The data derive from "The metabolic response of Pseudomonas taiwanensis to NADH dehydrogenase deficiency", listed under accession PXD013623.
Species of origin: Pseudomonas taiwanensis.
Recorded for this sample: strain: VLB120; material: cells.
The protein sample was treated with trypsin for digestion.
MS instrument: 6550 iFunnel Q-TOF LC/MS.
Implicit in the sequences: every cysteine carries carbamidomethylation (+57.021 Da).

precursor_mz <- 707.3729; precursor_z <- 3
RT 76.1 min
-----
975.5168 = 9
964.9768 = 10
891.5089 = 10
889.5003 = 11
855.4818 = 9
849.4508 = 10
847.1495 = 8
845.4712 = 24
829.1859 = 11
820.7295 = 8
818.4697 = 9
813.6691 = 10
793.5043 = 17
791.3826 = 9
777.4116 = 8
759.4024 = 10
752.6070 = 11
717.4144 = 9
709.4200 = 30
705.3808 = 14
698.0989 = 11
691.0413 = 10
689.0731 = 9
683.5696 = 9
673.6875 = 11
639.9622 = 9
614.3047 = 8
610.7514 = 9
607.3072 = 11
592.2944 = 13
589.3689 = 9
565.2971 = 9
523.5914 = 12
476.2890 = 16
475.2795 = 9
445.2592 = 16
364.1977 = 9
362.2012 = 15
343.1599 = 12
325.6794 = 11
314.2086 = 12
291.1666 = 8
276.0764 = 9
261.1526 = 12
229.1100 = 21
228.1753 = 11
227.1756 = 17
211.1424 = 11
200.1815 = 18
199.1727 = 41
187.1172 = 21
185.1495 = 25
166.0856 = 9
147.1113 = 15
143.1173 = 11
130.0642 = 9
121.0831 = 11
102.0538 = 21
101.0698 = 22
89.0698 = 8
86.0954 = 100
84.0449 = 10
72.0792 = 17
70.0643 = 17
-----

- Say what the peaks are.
  147.1113 (y1+ +K), 261.1526 (y3+ +GG), 362.2012 (y4+ +T), 475.2795 (y5+ +L), 717.4144 (y7+ +EL), 845.4712 (y9+ +GA), 227.1756 (b2+ +IL), 314.2086 (b3+ +S), 705.3808 (b6+ +YLD), 818.4697 (b7+ +I), 889.5003 (b8+ +A), 607.3072 (y12-H2O++), 84.0449 (Imm-E-H2O), 86.0954 (Imm-L/I), 101.0698 (Imm-Q), 102.0538 (Imm-E)

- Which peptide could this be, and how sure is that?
  ILSYLDIAQEEGAELLTGGK (very high, 99%)